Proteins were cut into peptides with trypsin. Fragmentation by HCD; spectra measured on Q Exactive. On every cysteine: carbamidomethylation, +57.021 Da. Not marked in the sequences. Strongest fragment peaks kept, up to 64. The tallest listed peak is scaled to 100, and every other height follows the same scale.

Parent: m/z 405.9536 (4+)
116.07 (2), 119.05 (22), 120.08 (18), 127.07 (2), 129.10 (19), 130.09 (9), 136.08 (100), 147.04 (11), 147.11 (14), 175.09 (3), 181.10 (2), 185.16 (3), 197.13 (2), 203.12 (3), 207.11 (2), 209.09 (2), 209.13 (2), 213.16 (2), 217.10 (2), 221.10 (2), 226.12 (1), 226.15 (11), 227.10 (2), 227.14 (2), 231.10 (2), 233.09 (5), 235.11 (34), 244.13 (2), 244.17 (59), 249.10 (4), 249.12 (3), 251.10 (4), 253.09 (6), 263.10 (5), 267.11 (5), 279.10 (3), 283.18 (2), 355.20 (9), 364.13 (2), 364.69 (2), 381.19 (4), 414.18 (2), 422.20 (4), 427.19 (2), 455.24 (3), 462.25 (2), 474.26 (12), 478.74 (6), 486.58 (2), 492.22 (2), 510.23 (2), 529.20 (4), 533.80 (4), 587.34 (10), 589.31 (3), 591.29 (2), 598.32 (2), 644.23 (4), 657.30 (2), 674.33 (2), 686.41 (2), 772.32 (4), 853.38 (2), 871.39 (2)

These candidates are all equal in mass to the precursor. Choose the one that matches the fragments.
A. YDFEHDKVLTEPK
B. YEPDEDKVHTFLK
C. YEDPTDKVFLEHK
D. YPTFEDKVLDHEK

Answer: A
Matching b and y ions: 9 for A, 2 for B, 3 for C and 3 for D.

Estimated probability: 0.99
Matched peaks: {"147.11": "y1+", "244.17": "y2+", "474.26": "y4+", "587.34": "y5+", "686.41": "y6+", "533.80": "y9++", "598.32": "y10++", "486.58": "y12+++", "279.10": "b2+", "129.10": "y1-H2O+", "130.09": "y1-NH3+", "226.15": "y2-H2O+", "227.14": "y2-NH3+", "355.20": "y3-H2O+", "589.31": "y10-H2O++", "251.10": "a2+", "185.16": "internal VL-CO", "209.09": "internal EP-H2O", "213.16": "internal VL", "227.10": "internal EP", "231.10": "internal TE", "235.11": "internal DF-CO", "244.13": "internal DK", "249.10": "internal EH-H2O", "253.09": "internal HD", "263.10": "internal DF", "267.11": "internal EH", "381.19": "internal HDK", "414.18": "internal FEH", "510.23": "internal EHDK", "529.20": "internal DFEH", "120.08": "immonium F", "136.08": "immonium Y"}